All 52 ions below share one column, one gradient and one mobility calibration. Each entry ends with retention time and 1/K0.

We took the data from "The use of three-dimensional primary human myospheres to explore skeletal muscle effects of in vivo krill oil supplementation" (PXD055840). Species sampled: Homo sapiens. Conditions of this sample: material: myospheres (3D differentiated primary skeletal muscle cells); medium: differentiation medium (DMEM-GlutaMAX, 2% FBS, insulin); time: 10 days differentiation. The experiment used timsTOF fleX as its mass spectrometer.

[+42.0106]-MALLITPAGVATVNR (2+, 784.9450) RT 28.9 min; 1/K0 = 1.023
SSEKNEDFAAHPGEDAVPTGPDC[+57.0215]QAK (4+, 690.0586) RT 15.1 min; 1/K0 = 0.923
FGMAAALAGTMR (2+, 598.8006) RT 30.6 min; 1/K0 = 0.892
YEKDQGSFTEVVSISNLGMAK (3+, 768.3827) RT 32.1 min; 1/K0 = 0.921
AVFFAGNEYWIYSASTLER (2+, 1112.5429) RT 40.3 min; 1/K0 = 1.217
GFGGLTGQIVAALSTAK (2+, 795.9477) RT 41.2 min; 1/K0 = 1.112
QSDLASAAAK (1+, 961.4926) RT 6.3 min; 1/K0 = 1.265
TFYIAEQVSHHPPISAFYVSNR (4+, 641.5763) RT 31.6 min; 1/K0 = 0.860
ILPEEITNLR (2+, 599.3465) RT 28.6 min; 1/K0 = 0.892
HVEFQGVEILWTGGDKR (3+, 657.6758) RT 31.1 min; 1/K0 = 0.918
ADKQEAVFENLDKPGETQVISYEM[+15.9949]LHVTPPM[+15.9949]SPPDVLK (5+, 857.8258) RT 32.6 min; 1/K0 = 0.998
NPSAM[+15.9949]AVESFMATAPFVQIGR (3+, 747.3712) RT 40.8 min; 1/K0 = 0.967
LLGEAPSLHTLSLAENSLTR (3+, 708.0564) RT 33.1 min; 1/K0 = 0.887
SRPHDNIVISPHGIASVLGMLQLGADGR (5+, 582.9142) RT 38.7 min; 1/K0 = 0.882
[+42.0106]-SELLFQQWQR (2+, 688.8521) RT 27.0 min; 1/K0 = 0.934
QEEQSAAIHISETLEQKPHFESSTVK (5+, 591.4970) RT 23.6 min; 1/K0 = 0.861
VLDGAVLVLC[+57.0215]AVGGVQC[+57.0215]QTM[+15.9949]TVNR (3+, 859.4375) RT 40.2 min; 1/K0 = 1.057
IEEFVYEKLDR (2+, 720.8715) RT 23.8 min; 1/K0 = 0.960
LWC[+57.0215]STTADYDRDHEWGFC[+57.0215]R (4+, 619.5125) RT 26.1 min; 1/K0 = 0.865
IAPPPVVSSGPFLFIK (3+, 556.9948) RT 40.2 min; 1/K0 = 0.892
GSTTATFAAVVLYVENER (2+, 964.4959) RT 41.8 min; 1/K0 = 1.248
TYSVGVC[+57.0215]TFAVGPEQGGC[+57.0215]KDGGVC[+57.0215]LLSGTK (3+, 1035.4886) RT 31.6 min; 1/K0 = 1.034
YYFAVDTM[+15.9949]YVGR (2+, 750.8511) RT 30.0 min; 1/K0 = 0.982
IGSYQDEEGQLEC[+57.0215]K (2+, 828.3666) RT 17.2 min; 1/K0 = 1.013
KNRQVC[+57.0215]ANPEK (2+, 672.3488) RT 16.0 min; 1/K0 = 0.911
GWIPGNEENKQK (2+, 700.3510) RT 13.8 min; 1/K0 = 0.975
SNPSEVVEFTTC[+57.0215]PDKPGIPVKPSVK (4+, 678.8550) RT 25.1 min; 1/K0 = 0.937
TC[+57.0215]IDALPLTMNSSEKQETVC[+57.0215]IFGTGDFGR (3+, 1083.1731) RT 36.6 min; 1/K0 = 1.041
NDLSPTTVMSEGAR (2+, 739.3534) RT 22.6 min; 1/K0 = 0.952
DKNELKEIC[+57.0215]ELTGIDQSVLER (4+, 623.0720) RT 34.2 min; 1/K0 = 0.877
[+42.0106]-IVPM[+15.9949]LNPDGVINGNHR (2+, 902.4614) RT 27.3 min; 1/K0 = 1.061
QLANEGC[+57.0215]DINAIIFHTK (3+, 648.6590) RT 31.1 min; 1/K0 = 0.897
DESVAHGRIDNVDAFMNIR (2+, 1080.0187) RT 41.4 min; 1/K0 = 1.175
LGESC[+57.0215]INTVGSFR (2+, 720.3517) RT 23.8 min; 1/K0 = 0.958
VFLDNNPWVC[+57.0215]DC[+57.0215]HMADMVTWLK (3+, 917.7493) RT 41.2 min; 1/K0 = 0.975
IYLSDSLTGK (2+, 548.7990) RT 23.8 min; 1/K0 = 0.859
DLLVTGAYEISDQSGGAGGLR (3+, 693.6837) RT 33.3 min; 1/K0 = 0.951
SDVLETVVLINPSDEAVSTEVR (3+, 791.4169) RT 37.2 min; 1/K0 = 1.021
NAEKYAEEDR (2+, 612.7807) RT 6.4 min; 1/K0 = 0.857
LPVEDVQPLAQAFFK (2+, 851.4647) RT 39.8 min; 1/K0 = 1.073
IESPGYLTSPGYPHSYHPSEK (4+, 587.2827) RT 19.4 min; 1/K0 = 0.859
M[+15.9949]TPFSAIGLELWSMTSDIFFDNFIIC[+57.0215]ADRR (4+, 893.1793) RT 42.2 min; 1/K0 = 1.050
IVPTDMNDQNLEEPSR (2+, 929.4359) RT 21.0 min; 1/K0 = 1.055
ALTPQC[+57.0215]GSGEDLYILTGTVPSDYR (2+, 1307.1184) RT 35.6 min; 1/K0 = 1.270
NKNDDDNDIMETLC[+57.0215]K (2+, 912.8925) RT 22.9 min; 1/K0 = 1.051
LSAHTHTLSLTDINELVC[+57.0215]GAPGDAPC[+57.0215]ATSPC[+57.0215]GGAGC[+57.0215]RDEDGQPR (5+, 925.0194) RT 31.0 min; 1/K0 = 1.061
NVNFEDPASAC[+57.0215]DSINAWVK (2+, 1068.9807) RT 34.0 min; 1/K0 = 1.189
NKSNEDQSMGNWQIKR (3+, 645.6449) RT 14.2 min; 1/K0 = 0.873
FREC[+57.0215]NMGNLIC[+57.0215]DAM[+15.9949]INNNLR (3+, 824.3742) RT 30.1 min; 1/K0 = 0.906
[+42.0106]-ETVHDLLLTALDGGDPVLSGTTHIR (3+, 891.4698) RT 33.4 min; 1/K0 = 1.115
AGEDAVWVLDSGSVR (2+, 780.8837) RT 31.8 min; 1/K0 = 0.993
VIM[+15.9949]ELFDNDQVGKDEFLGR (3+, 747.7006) RT 31.7 min; 1/K0 = 0.949